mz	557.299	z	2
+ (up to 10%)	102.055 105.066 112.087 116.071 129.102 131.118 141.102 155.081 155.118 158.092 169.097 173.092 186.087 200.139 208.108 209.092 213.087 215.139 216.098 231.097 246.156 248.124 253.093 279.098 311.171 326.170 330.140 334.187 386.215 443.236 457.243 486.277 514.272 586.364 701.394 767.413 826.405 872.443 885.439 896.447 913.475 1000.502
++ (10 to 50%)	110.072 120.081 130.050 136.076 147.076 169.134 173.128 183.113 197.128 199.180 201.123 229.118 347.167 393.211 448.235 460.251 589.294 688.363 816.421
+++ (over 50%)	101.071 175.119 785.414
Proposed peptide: LSQPVELGDR
Est. probability: 99%
Modified residues: none; Elemental formula: C47H80N14O17; Calculated mass: 1112.5826 Da; Matched intensity: 63%; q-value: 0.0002; From protein: Exoribonuclease II (Synpcc7942_1124, Q31P65); Taxon: Synechococcus elongatus; Observed mass: 1112.583 Da
What each peak is: 101.071 imm. Q; 102.055 imm. E; 112.087 imm. R-NH3; 158.092 y1-NH3; 169.134 internal PV-CO; 173.128 a2; 175.119 y1; 183.113 b2-H2O; 197.128 internal PV; 201.123 b2; 216.098 internal SQ; 229.118 internal VE; 311.171 b3-H2O; 326.170 internal PVE; 330.140 y3-NH3; 347.167 y3; 393.211 y7++; 448.235 y8-H2O++; 457.243 y8++; 460.251 y4; 589.294 y5; 688.363 y6; 785.414 y7; 896.447 y8-NH3; 913.475 y8; 1000.502 y9

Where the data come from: Species sampled: Synechococcus elongatus PCC 7942 = FACHB-805. The sample: strain: PCC 7942; material: isolated thylakoid membranes; genotype: wild type; medium: BG11; treatment: growth light (40 µmol photons m-2 s-1); time: 14 days. enzyme=trypsin. Instrument for these spectra: Q Exactive.